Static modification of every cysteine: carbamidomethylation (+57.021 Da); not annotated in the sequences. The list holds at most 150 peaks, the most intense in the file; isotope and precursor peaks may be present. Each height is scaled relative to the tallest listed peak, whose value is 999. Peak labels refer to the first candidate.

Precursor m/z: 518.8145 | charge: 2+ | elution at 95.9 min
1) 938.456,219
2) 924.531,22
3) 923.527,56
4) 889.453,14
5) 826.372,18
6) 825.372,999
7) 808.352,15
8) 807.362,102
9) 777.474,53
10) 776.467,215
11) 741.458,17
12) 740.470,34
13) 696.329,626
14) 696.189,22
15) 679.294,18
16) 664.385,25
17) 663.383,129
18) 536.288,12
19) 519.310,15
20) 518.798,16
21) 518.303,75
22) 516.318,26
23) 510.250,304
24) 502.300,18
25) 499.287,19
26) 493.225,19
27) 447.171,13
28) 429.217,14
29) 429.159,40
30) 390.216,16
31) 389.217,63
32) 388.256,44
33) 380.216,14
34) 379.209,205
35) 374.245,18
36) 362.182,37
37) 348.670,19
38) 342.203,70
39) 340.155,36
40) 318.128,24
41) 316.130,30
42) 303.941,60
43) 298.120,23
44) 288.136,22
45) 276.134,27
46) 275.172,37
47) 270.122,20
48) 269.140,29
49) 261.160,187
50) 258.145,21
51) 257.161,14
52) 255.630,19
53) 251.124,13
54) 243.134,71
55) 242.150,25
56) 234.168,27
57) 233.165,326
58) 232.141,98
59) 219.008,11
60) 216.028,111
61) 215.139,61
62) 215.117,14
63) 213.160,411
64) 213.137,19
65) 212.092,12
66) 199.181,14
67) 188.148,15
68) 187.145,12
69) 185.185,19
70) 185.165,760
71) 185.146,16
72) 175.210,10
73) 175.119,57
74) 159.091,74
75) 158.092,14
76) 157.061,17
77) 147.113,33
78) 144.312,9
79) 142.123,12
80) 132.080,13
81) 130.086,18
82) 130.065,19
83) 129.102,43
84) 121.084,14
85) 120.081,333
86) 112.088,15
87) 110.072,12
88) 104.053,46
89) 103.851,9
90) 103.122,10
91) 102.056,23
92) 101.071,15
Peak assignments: y1 +K (147.113); y2 +Q (275.172); y3 +I (388.256); y4 +Q (516.318); y5 +F (663.383); y6 +L (776.467); b2 +LF (261.160); b3 +L (374.245); y1-18 (129.102); y1-17 (130.086); y2-18 (257.161); y2-17 (258.145); y4-17 (499.287); a2 (233.165); int LFQ (389.217); int LFQI (502.300); int FLFQ (536.288); Imm-Q (101.071); Imm-F (120.081); Imm-F M+1 (121.084); a2 M+1 (234.168); y5 M+1 (664.385); y6 M+1 (777.474)
Proposed sequence: LFLFQIQK (prob. 0.99)
Mass error: +2.6 ppm; Matched intensity: 24%; Bond coverage: 6 of 7; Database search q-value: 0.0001; Neutral mass: 1035.614 Da
Further peaks fit a co-eluting peptide: VLEWMFGR (2+), giving y1 (175.119); b2 (213.160); y2 (232.141); b3 (342.203); y3 (379.209); y4 (510.250); y5 (696.329); y6 (825.372); y7 (938.456)

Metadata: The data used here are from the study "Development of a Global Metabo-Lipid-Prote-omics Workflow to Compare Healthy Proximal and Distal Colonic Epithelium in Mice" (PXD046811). Species of origin: Mus musculus. Experimental condition: genotype: wild type; health: healthy. Digestion protease: trypsin. Note that the data were acquired on Q Exactive HF-X with HCD fragmentation.